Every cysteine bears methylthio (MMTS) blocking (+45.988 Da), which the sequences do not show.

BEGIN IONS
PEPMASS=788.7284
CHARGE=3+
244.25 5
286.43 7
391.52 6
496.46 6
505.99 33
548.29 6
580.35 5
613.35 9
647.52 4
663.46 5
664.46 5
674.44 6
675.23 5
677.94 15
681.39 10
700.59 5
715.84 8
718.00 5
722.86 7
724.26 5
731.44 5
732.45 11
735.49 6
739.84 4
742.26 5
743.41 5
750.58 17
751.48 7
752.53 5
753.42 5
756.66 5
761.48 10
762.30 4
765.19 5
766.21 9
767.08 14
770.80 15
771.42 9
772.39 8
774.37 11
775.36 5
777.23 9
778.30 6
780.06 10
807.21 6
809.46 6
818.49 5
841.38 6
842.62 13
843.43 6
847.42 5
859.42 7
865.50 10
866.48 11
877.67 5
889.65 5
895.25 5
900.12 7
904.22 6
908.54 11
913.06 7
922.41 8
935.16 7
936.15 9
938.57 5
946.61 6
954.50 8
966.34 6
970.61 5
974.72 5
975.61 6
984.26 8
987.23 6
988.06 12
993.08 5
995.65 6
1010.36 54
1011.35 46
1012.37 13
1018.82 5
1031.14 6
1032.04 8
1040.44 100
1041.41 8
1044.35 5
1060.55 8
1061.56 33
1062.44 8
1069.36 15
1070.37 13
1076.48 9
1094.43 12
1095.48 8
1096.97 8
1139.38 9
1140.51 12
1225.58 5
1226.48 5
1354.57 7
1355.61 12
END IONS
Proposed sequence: TAIPIANAITQMEPFDEMFPK - secure
Mods: none | Elemental formula: C107H166N24O32S2 | Theoretical neutral mass: 2363.1541 Da | Intensity explained: 34% | Backbone bonds with an ion: 8 of 20 | Source protein: Uncharacterized protein (BEMITA_LOCUS13297, A0A9P0APK6) | Protein's organism: Bemisia tabaci | Measured neutral mass: 2363.163 Da
Annotated peaks:
244.25: y2
505.99: y8 2+
613.35: b12 2+
677.94: b13 2+
681.39: b7
750.58: y12 2+
766.21: y6
842.62: y14 2+
847.42: b9-H2O
865.50: b9
1010.36: y8
1040.44: y18 2+
1076.48: b11-H2O
1094.43: b11
1095.48: b11 isotope
1139.38: y9
1225.58: b12
1354.57: b13

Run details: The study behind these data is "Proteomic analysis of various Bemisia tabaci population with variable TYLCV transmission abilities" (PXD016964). The sample comes from Bemisia tabaci. Sample conditions: material: whole adult insects; medium: cotton seedlings. The protein sample was treated with trypsin for digestion. Spectra were acquired on LTQ Orbitrap Velos. MS2 resolution: low (0.5 m/z tolerance).